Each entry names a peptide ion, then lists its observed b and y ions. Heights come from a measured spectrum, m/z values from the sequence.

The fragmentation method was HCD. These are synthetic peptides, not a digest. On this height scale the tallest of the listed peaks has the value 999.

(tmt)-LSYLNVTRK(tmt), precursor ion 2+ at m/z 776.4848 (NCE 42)
343.254 ; intensité 799 b1
366.750 ; intensité 30 y4++
376.276 ; intensité 999 y1
423.772 ; intensité 30 y5++
430.286 ; intensité 759 b2
532.377 ; intensité 120 y2
561.845 ; intensité 30 y7++
588.851 ; intensité 70 b8++
593.350 ; intensité 569 b3
605.361 ; intensité 30 y8++
633.424 ; intensité 110 y3
706.434 ; intensité 390 b4
732.493 ; intensité 100 y4
820.477 ; intensité 619 b5
846.536 ; intensité 190 y5
919.545 ; intensité 230 b6
959.620 ; intensité 180 y6
1020.593 ; intensité 130 b7
1122.683 ; intensité 150 y7
1176.694 ; intensité 50 b8
1209.715 ; intensité 420 y8

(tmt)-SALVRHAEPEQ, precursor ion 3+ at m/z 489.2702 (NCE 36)
147.076 ; intensité 240 y1
276.119 ; intensité 20 y2
317.202 ; intensité 20 b1
373.172 ; intensité 80 y3
378.750 ; intensité 110 b5++
388.239 ; intensité 40 b2
447.280 ; intensité 160 b6++
482.798 ; intensité 210 b7++
501.323 ; intensité 40 b3
547.319 ; intensité 999 b8++
595.846 ; intensité 80 b9++
600.392 ; intensité 30 b4
660.367 ; intensité 460 b10++
756.493 ; intensité 20 b5

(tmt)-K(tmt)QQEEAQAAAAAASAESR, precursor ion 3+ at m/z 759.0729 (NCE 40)
175.119 ; intensité 410 y1
262.151 ; intensité 759 y2
294.218 ; intensité 100 b1++
358.247 ; intensité 140 b2++
391.194 ; intensité 50 y3
422.276 ; intensité 280 b3++
462.231 ; intensité 90 y4
486.798 ; intensité 589 b4++
549.263 ; intensité 180 y5
551.319 ; intensité 999 b5++
586.837 ; intensité 579 b6++
587.428 ; intensité 160 b1
620.300 ; intensité 220 y6
650.867 ; intensité 889 b7++
686.385 ; intensité 490 b8++
691.337 ; intensité 300 y7
715.487 ; intensité 80 b2
721.904 ; intensité 340 b9++
757.422 ; intensité 180 b10++
762.374 ; intensité 370 y8
792.941 ; intensité 50 b11++
828.459 ; intensité 20 b12++
833.411 ; intensité 410 y9
843.545 ; intensité 70 b3
904.448 ; intensité 430 y10
972.588 ; intensité 100 b4
975.485 ; intensité 380 y11
1051.050 ; intensité 30 b17++
1101.630 ; intensité 160 b5
1103.544 ; intensité 130 y12
1172.668 ; intensité 110 b6
1174.581 ; intensité 160 y13
1300.726 ; intensité 40 b7
1303.624 ; intensité 70 y14
1371.763 ; intensité 20 b8
1432.666 ; intensité 40 y15
1560.725 ; intensité 20 y16
1688.783 ; intensité 10 y17

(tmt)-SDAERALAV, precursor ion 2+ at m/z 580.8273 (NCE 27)
118.086 ; intensité 30 y1
189.123 ; intensité 240 y2
317.202 ; intensité 130 b1
394.709 ; intensité 539 b5++
430.227 ; intensité 120 b6++
432.229 ; intensité 999 b2
486.769 ; intensité 460 b7++
503.266 ; intensité 70 b3
522.288 ; intensité 999 b8++
529.346 ; intensité 280 y5
632.309 ; intensité 320 b4
729.425 ; intensité 689 y7
844.452 ; intensité 110 y8

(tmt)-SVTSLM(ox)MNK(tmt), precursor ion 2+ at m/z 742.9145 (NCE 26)
317.202 ; intensité 749 b1
376.276 ; intensité 749 y1
416.271 ; intensité 999 b2
490.319 ; intensité 500 y2
517.318 ; intensité 500 b3
604.350 ; intensité 500 b4
621.359 ; intensité 749 y3
717.434 ; intensité 749 b5
768.395 ; intensité 500 y4
864.470 ; intensité 250 b6
968.511 ; intensité 500 y6
995.510 ; intensité 250 b7
1069.558 ; intensité 749 y7

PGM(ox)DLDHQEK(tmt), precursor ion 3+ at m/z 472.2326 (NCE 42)
155.081 ; intensité 310 b2
302.117 ; intensité 90 b3
376.276 ; intensité 879 y1
385.722 ; intensité 420 y4++
417.144 ; intensité 110 b4
443.235 ; intensité 100 y5++
499.777 ; intensité 50 y6++
505.318 ; intensité 999 y2
557.291 ; intensité 90 y7++
633.377 ; intensité 729 y3
645.255 ; intensité 60 b6
770.436 ; intensité 140 y4
885.463 ; intensité 80 y5